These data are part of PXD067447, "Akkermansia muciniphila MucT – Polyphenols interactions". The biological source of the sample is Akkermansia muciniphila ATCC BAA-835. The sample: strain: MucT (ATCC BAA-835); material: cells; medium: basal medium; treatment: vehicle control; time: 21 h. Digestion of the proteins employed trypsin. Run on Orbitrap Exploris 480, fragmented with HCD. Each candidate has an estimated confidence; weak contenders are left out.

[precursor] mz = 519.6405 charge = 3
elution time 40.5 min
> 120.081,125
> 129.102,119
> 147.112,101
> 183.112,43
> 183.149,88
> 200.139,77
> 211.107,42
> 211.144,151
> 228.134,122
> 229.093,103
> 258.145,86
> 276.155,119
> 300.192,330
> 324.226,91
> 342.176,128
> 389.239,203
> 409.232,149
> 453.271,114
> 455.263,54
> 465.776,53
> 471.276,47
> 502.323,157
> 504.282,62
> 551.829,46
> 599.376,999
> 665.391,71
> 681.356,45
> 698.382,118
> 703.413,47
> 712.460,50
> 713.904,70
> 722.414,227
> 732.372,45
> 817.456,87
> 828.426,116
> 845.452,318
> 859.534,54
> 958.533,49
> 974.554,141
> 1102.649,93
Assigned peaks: y1 = 147.112, y2 = 276.155, y3 = 389.239, y4 = 502.323, y5 = 599.376, y5^2 = 300.192, y6 = 712.460, y7 = 859.534, y8 = 974.554, y9 = 1102.649, y9^2 = 551.829, y11^2 = 665.391, y12^2 = 722.414, b2 = 228.134, b3 = 342.176, b4 = 455.263, b6 = 698.382, b7 = 845.452, b8 = 958.533, y1-18 = 129.102, y2-18 = 258.145, y12-17^2 = 713.904, b2-17 = 211.107, b6-17 = 681.356, b7-17 = 828.426, a2 = 200.139, a7 = 817.456, internal LP-28 = 183.149, internal LP = 211.144, internal NN = 229.093, internal LPL = 324.226, internal PLLE = 453.271, internal LKDF = 504.282, Imm-F = 120.081
First choice: INNLKDFLPLLEK - 99%
Modified residues: none | Elemental formula: C73H121N17O20 | Monoisotopic mass: 1555.8974 Da | Precursor mass error: +1.5 ppm | Share of listed intensity explained: 93% | Backbone bonds with an ion: 12 of 12 | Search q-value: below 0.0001 | Protein's organism: Akkermansia muciniphila | Neutral mass: 1555.900 Da | Residues the ladder does not order: none